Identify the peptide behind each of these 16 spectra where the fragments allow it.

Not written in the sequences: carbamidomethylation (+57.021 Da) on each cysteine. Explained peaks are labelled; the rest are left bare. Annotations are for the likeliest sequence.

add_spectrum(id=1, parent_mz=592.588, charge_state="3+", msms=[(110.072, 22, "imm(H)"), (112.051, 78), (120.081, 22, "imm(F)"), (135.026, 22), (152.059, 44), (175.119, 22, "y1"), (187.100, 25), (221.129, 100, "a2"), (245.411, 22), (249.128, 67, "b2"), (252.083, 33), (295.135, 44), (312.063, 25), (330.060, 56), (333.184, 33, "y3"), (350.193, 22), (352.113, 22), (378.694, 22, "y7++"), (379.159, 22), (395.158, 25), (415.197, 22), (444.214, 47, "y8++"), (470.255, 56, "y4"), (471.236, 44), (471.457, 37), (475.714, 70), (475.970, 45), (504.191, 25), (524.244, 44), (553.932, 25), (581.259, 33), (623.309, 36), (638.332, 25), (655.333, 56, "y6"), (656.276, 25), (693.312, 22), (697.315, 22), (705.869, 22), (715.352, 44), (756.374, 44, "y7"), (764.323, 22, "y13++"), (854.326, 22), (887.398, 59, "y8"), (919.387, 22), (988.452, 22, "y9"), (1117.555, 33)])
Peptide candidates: {"TFTT[Phospho]QETMTNAHSAR": 0.40, "TFT[Phospho]TQETMTNAHSAR": 0.30, "TFTTQET[Phospho]MTNAHSAR": 0.25}
Precursor neutral mass: 1774.742 Da

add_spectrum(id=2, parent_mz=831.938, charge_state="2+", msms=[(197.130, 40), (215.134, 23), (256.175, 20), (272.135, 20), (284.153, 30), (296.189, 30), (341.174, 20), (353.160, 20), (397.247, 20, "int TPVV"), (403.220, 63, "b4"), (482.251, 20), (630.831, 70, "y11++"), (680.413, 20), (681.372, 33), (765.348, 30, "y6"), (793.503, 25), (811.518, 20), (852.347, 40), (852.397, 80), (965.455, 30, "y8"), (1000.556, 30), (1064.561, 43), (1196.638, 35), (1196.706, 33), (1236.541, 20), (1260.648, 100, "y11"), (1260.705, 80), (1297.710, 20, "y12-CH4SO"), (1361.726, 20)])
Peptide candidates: {"STLTPVVISNM[Oxidation]DEIK": 0.60}
Precursor neutral mass: 1661.861 Da

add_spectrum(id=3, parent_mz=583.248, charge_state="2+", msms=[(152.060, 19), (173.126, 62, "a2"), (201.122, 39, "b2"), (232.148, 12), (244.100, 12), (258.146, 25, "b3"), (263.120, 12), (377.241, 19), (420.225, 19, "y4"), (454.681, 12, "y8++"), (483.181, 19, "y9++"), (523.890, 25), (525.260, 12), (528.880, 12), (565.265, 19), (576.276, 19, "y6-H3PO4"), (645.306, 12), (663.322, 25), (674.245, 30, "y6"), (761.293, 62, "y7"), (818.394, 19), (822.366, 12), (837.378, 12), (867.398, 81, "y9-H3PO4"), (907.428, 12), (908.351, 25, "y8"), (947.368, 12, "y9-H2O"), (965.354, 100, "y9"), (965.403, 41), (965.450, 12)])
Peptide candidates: {"SIGFSS[Phospho]SSTGR": 0.40, "SIGFSSS[Phospho]STGR": 0.35, "SIGFSSSS[Phospho]TGR": 0.15, "SIGFSSSST[Phospho]GR": 0.10}
Precursor neutral mass: 1164.481 Da

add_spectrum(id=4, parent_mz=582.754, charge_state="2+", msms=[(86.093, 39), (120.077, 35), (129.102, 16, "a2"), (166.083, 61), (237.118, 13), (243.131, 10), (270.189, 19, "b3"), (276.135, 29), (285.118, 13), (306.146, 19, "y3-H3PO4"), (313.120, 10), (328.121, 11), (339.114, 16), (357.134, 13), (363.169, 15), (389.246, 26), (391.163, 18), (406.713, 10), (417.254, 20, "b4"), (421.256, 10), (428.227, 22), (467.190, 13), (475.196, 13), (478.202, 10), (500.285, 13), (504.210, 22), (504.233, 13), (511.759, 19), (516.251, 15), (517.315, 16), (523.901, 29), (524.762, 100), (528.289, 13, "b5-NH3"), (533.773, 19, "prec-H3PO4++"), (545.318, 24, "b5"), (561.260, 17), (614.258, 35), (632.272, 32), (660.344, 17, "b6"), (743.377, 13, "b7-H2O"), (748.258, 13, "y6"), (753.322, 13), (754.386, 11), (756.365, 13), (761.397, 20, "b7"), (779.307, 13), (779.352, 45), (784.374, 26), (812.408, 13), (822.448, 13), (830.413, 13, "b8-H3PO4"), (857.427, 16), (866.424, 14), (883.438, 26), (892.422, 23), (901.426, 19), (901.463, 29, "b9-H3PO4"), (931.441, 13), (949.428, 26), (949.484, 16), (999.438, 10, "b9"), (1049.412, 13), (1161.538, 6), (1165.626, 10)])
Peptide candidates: {"VGLFQDTS[Phospho]AF": 0.95}
Molecular formula: C50H74N11O19P
Precursor neutral mass: 1163.493 Da
Order taken from the database: V1-L3, S8-A9

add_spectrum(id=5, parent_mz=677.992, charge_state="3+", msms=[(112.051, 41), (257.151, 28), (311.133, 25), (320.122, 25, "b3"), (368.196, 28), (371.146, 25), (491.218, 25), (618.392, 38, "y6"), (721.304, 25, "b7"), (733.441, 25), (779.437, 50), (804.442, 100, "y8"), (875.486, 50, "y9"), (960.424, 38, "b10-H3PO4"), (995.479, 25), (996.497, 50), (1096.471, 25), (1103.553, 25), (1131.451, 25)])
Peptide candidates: {"TM[Oxidation]ACGIAGLS[Phospho]VAADSLSAIK": 0.85}
Molecular formula: C81H143N22O32PS2
Precursor neutral mass: 2030.954 Da
Order taken from the database: T1-A3, C4-A7, G8-V11, A13-D14, S15-K20

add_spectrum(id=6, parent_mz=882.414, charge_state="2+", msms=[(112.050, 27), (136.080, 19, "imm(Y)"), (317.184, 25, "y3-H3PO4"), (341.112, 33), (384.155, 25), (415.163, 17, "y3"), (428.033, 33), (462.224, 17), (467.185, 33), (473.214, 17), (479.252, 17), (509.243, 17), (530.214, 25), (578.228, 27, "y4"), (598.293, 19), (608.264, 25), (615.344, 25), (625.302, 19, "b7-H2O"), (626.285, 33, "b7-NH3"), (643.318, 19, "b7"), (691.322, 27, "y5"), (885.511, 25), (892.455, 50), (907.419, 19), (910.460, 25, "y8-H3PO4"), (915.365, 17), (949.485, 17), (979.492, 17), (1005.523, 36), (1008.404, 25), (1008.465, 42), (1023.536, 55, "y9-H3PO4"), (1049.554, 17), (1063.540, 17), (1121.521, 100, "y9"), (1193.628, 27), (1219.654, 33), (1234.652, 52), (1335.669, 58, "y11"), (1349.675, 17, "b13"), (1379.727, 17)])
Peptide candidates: {"AGNGETILTSELYTS[Phospho]K": 0.75, "AGNGETILTSELYT[Phospho]SK": 0.15}
Precursor neutral mass: 1762.813 Da

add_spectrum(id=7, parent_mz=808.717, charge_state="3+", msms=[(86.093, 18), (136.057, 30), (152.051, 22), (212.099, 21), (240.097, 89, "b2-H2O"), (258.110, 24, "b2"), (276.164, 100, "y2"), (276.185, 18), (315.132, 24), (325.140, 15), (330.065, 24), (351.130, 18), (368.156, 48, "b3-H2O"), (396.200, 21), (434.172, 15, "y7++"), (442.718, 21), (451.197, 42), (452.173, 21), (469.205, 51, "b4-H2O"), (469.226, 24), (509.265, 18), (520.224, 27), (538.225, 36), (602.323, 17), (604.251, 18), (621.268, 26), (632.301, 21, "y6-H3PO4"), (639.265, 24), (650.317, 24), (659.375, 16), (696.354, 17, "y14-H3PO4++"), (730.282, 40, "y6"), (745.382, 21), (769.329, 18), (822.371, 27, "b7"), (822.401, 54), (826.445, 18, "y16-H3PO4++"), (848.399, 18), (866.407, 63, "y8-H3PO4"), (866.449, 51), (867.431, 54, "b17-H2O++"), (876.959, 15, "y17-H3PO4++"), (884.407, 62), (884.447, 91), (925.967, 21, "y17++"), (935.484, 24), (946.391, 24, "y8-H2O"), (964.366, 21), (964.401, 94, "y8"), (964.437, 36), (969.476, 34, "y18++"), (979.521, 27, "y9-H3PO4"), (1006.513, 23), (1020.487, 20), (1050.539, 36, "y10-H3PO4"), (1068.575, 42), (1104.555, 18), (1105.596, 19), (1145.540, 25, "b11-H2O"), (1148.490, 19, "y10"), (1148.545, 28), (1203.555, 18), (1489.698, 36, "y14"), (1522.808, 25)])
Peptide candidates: {"EQQTSTFLGNGIAIPHGTT[Phospho]DTR": 0.60, "EQQTSTFLGNGIAIPHGT[Phospho]TDTR": 0.40}
Precursor neutral mass: 2423.129 Da

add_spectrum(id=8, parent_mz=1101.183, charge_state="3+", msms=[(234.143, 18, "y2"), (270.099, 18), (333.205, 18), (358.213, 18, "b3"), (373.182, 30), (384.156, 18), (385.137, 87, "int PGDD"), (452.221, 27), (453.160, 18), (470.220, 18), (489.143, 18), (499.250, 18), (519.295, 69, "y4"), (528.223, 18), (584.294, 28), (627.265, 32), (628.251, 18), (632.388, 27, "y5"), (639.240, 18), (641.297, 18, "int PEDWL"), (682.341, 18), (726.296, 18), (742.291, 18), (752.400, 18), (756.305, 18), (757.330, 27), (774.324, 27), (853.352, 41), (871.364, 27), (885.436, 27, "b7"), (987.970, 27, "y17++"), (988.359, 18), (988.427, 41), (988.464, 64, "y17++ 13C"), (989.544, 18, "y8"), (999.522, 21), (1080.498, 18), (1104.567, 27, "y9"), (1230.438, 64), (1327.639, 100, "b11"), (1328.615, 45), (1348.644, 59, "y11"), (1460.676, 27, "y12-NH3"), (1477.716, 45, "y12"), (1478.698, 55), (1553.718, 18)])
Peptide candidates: {"TKQPEDWLDDVPGDDIEDEDDEIIWVSK": 0.90}
Molecular formula: C144H213N33O56
Precursor neutral mass: 3300.527 Da
Order taken from the database: T1-Q3, P4-W7, L8-V11, P12-I16, D18-E19, D21-I23, W25-V26, S27-K28

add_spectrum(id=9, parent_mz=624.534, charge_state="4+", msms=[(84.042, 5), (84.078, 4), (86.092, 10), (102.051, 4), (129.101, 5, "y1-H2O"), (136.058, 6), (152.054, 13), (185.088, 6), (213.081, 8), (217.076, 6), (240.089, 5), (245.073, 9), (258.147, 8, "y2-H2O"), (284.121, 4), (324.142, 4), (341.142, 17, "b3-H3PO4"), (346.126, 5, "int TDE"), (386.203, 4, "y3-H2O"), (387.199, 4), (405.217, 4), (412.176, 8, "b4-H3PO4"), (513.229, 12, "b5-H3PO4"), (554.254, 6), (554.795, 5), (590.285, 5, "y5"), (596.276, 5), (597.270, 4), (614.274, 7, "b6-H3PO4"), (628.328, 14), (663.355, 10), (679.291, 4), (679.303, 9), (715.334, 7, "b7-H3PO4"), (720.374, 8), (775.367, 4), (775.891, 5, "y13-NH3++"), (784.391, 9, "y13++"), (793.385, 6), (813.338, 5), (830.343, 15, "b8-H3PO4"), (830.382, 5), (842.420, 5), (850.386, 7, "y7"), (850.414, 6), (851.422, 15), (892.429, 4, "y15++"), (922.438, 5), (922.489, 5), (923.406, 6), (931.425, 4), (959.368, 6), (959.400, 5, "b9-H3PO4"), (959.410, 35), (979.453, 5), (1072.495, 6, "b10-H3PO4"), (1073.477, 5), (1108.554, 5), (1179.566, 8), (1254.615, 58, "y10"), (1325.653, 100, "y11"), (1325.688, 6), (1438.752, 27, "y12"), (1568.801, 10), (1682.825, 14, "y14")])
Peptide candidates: {"T[Phospho]EQATTTDELAFTRPYGEQEK": 0.90}
Molecular formula: C103H160N27O43P
Precursor neutral mass: 2494.107 Da
Order taken from the database: T1-T6, F12-R14, P15-Y16, G17-K21

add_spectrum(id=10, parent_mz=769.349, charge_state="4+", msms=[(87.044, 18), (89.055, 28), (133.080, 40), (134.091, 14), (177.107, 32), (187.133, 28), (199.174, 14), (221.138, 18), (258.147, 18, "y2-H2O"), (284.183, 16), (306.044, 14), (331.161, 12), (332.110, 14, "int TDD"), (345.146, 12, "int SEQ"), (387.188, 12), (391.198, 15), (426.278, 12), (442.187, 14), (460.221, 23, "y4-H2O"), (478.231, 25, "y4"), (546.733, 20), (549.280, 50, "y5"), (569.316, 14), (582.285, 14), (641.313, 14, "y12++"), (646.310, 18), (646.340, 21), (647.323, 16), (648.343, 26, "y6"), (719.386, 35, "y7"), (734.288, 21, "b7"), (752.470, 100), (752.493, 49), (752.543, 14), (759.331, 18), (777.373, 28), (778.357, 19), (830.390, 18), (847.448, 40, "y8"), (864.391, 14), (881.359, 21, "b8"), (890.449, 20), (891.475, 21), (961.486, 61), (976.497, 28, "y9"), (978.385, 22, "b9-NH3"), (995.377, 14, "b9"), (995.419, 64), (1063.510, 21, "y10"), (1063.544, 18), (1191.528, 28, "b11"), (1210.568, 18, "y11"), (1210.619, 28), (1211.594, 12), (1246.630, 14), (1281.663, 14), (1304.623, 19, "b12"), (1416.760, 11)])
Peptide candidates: {"MGTMDPTFNPVITDDSAAFSEQAVAAMEK": 0.90}
Molecular formula: C131H204N32O47S3
Precursor neutral mass: 3073.367 Da
Order taken from the database: M1-T7, P10-V11, T13-A17, A26-K29

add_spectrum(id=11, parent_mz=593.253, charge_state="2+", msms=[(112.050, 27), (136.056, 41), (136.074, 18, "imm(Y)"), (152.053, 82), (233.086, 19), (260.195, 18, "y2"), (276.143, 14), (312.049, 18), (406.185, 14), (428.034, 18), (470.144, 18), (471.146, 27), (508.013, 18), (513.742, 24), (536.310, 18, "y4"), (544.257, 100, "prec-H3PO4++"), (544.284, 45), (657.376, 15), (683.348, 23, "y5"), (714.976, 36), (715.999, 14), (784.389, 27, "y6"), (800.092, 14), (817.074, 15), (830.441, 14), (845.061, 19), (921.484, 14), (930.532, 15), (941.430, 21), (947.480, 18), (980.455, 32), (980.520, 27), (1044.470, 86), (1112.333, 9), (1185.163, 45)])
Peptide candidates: {"AS[Phospho]YTM[Oxidation]EFLK": 0.95}
Molecular formula: C50H77N10O19PS
Precursor neutral mass: 1184.491 Da
Order taken from the database: A1-Y3, E6-F7, L8-K9

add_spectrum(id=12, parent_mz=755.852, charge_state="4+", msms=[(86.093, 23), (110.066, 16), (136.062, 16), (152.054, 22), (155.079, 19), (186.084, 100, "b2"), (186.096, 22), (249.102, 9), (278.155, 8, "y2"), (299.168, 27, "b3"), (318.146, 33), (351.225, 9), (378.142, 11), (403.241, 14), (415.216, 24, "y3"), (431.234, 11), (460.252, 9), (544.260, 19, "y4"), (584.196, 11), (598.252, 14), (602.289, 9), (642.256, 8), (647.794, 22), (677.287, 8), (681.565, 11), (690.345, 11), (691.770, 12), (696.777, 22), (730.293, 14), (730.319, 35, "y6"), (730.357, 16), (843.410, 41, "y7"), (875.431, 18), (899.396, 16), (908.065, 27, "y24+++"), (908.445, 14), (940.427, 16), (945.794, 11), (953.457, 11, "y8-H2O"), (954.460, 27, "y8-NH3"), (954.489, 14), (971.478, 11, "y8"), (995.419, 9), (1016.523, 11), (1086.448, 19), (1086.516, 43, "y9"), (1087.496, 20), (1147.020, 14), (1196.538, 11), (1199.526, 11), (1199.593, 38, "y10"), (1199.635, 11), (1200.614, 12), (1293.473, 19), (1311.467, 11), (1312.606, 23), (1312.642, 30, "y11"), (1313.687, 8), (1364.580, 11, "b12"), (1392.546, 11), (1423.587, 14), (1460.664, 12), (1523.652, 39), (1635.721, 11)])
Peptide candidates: {"ANLPGY[Phospho]LGNCHSSGTVILDQLGEEHMK": 0.30, "ANLPGYLGNCHS[Phospho]SGTVILDQLGEEHMK": 0.25, "ANLPGYLGNCHSS[Phospho]GTVILDQLGEEHMK": 0.20, "ANLPGYLGNCHSSGT[Phospho]VILDQLGEEHMK": 0.15}
Precursor neutral mass: 3019.379 Da

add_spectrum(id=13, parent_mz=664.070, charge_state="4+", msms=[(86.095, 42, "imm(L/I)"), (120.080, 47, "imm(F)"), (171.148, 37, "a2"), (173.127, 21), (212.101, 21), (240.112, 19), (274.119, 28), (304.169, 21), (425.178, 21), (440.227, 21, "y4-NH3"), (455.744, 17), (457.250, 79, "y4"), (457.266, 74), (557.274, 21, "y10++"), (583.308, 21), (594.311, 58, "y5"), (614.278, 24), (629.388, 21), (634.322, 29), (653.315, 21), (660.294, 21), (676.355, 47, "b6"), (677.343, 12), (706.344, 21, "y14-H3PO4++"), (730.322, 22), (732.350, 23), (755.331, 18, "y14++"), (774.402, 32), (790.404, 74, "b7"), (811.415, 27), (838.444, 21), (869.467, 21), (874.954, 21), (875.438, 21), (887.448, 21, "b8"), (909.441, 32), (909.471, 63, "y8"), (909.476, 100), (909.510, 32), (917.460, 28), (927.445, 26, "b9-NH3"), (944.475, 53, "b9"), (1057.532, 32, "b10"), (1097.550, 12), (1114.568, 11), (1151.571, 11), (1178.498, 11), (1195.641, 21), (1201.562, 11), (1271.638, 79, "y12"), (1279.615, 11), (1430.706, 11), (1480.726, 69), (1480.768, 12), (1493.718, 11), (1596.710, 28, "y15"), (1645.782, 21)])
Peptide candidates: {"VVFCGINPGLSS[Phospho]AGTGFPFAHPANR": 0.75, "VVFCGINPGLSSAGT[Phospho]GFPFAHPANR": 0.10, "VVFCGINPGLS[Phospho]SAGTGFPFAHPANR": 0.05}
Precursor neutral mass: 2652.251 Da

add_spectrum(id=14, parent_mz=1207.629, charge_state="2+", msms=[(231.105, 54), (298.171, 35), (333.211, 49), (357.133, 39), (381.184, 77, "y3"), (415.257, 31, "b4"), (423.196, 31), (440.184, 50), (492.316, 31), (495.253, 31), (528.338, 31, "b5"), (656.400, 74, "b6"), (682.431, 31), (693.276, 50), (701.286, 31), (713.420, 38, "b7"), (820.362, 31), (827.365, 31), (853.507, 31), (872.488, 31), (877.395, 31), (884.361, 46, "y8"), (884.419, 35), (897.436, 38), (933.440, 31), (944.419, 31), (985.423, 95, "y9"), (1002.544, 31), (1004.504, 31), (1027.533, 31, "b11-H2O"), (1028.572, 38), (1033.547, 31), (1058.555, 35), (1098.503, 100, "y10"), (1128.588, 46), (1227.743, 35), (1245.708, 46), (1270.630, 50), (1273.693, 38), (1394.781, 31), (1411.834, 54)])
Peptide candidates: {"VTTIIQGGTSSVTALTGSTEESQF": 0.90}
Molecular formula: C102H168N26O41
Precursor neutral mass: 2413.243 Da
Order taken from the database: V1-I4, G8-A14, G17-E21, S22-F24

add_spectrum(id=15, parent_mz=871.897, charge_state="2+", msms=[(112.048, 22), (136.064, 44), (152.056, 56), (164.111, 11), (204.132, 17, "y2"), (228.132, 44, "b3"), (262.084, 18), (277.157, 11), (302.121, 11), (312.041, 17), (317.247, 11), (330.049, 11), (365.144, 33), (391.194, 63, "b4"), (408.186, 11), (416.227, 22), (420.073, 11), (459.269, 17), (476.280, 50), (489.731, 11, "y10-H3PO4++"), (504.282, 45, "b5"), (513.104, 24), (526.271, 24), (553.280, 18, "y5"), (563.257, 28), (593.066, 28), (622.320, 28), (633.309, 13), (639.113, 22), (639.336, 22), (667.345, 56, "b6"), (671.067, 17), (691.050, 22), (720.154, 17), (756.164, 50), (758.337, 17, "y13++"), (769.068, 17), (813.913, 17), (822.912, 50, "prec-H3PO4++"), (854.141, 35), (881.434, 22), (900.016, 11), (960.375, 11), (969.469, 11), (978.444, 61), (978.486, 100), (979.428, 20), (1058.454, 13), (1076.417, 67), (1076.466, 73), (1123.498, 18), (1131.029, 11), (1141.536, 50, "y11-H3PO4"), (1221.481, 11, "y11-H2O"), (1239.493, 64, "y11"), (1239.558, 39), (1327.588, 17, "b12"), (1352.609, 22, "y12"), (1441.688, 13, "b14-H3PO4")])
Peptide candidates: {"GGIYLYPSTAS[Phospho]HPDGK": 0.50, "GGIYLYPS[Phospho]TASHPDGK": 0.25, "GGIYLYPST[Phospho]ASHPDGK": 0.15}
Precursor neutral mass: 1741.779 Da

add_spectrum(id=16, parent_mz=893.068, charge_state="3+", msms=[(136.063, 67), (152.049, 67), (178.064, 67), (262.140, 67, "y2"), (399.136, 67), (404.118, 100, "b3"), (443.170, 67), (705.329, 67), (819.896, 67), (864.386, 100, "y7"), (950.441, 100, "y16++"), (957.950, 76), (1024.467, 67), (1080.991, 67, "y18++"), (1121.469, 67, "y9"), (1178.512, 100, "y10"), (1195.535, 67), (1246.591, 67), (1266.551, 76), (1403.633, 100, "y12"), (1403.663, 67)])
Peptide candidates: {"CQDINFPERNPQGEQTWSNNDK": 0.90}
Molecular formula: C111H165N35O41S
Precursor neutral mass: 2676.182 Da
Order taken from the database: C1-D3, N5-F6, P7-N10, P11-Q12, E14-Q15, T16-N20, D21-K22

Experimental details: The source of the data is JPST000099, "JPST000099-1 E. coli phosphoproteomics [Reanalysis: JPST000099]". Sample source (organism): Escherichia coli. The enzyme used for digestion was trypsin. Spectrometer: TripleTOF 5600.